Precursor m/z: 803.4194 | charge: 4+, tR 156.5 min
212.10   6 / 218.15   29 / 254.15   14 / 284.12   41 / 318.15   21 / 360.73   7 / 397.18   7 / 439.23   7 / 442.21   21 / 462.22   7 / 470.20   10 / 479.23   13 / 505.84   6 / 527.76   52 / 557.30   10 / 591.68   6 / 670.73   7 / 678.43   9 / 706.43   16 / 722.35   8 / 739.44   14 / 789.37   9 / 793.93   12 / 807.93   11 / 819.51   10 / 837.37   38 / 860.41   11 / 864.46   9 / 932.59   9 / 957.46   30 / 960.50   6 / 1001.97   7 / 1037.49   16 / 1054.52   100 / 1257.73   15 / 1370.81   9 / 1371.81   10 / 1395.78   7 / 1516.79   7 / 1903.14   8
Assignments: 212.10 is internal-PN, 218.15 is y2+, 254.15 is b3-CH4SO+, 284.12 is internal-PAD, 318.15 is b3+, 397.18 is internal-PANN, 439.23 is internal-PNNL, 462.22 is y4+, 470.20 is internal-PADW, 479.23 is y9++, 527.76 is y10++, 789.37 is y7+, 860.41 is y8+, 957.46 is y9+, 1037.49 is y10-NH3+, 1054.52 is y10+
Leading candidate: VAM(ox)PADWPNNLLIKDHVIIPPANNVEDAK
Confidence: 90%
Mods: oxidation on M3
Molecular formula: C144H228N38O43S
Theoretical neutral mass: 3209.6543 Da
Precursor error: -1.8 ppm
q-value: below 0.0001
From protein: Peroxiredoxin (CT1747, Q8KBN8)
Location: 162-190
Measured neutral mass: 3209.648 Da
Order not fixed by the main ion series: V1-M3, P4-I19, N23-V25, E26-D27, A28-K29

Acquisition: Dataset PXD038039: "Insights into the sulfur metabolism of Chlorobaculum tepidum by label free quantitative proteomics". organism=Chlorobaculum tepidum TLS. Experimental condition: material: whole cell lysate; time: 40 hours post incubation. Proteins were proteolysed with trypsin. Peptide fragmentation: HCD.